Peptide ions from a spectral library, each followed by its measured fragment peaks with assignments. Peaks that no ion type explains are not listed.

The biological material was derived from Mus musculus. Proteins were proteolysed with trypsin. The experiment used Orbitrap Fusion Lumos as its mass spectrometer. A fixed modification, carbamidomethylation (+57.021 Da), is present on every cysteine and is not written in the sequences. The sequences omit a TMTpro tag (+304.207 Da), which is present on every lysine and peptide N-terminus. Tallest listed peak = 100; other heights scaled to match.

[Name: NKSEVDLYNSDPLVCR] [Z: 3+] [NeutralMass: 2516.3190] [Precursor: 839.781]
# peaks
136.08 <4> [imm Y]
175.12 <10> [y1]
183.15 <2> [internal PL-CO]
211.15 <4> [internal PL]
305.22 <13> [cleaved tag]
318.12 <5> [y2-NH3]
335.15 <3> [y2]
417.19 <2> [y3-NH3]
419.26 <3> [b1]
534.33 <7> [b4(2+)]
627.33 <6> [y5-NH3]
641.37 <20> [b6(2+)]
644.36 <100> [y5]
697.92 <7> [b7(2+)]
779.46 <3> [b8(2+)]
937.50 <3> [b11(2+)]
960.47 <4> [y8]
1123.53 <4> [y9]
1236.62 <7> [y10]
Match probability: 0.99

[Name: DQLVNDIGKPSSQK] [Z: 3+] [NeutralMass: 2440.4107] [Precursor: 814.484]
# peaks
305.22 <56> [cleaved tag]
420.24 <45> [b1]
451.32 <63> [y1]
520.31 <6> [a2]
579.38 <7> [y2]
633.39 <13> [a3]
661.39 <41> [b3]
666.41 <17> [y3]
726.96 <9> [y8(2+)]
753.45 <10> [y4]
760.46 <25> [b4]
796.47 <13> [b9(2+)]
832.49 <10> [y5-H2O]
833.47 <8> [y5-NH3]
850.50 <100> [y5]
874.50 <10> [b5]
989.53 <42> [b6]
1102.61 <10> [b7]
1159.63 <9> [b8]
Match probability: 0.99

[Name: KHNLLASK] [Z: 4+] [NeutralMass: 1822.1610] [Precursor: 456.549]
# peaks
110.07 <99> [imm H]
292.20 <35> [b2(3+)]
305.22 <13> [cleaved tag]
330.21 <82> [b3(3+)]
367.91 <5> [b4(3+)]
369.26 <63> [b1(2+)]
437.79 <100> [b2(2+)]
451.32 <22> [y1]
494.82 <57> [b3(2+)]
538.35 <36> [y2]
551.36 <8> [b4(2+)]
609.39 <36> [y3]
722.48 <9> [y4]
Match probability: 0.99

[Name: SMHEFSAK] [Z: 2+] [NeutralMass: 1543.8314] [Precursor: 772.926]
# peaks
110.07 <60> [imm H]
305.22 <68> [cleaved tag]
392.25 <81> [b1]
451.32 <94> [y1]
522.36 <44> [y2]
523.29 <60> [b2]
609.39 <48> [y3]
632.35 <40> [a3]
660.34 <62> [b3]
756.45 <49> [y4]
789.39 <100> [b4]
885.50 <42> [y5]
936.46 <38> [b5]
1022.55 <37> [y6]
Match probability: 0.99